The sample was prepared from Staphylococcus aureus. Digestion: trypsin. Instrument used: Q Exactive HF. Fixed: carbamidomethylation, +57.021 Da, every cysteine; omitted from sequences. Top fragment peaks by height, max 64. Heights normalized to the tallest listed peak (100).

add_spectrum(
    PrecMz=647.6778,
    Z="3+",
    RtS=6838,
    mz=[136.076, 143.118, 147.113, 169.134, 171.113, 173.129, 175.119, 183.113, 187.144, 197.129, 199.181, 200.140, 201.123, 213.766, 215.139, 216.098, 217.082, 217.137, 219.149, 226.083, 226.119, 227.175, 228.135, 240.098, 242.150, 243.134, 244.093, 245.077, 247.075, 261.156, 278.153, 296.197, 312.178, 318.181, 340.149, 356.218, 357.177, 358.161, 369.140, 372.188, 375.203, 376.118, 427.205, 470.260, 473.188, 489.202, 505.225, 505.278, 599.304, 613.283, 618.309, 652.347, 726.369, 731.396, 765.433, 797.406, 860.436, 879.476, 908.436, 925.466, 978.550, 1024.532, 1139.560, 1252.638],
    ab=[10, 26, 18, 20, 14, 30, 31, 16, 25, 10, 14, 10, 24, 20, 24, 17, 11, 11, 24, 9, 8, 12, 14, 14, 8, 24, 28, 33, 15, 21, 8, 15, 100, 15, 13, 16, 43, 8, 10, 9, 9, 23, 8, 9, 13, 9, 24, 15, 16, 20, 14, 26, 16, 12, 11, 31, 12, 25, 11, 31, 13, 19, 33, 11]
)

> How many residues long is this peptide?
It contains 16 residues.

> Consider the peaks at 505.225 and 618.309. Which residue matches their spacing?
The residue mass of leucine or isoleucine (L/I) is 113.084, which matches the gap of 113.084.

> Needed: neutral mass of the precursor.
Subtract 1.00728 from the m/z and multiply the result by 3: 1940.012 Da.

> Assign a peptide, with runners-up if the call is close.
NELLEIIQQELIDENK
How sure: 99%
Close rivals: none in contention

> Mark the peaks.
y1 147.113, a2 216.098, b2-H2O 226.083, b2 244.093, y2 261.156, b3-NH3 340.149, internal-ELL 356.218, b3 357.177, internal-IDE 358.161, y3-H2O 372.188, b4 470.260, y4 505.225, b5 599.304, y5 618.309, y6 731.396, y7 860.436
Apparently also in the isolation window: GIFVNIFGGIMK, 2+, precursor 648.36. Ions: b2 171.113, y2 278.153, b3 318.181, y5 505.278, y6 652.347, y7 765.433, y8 879.476, y9 978.550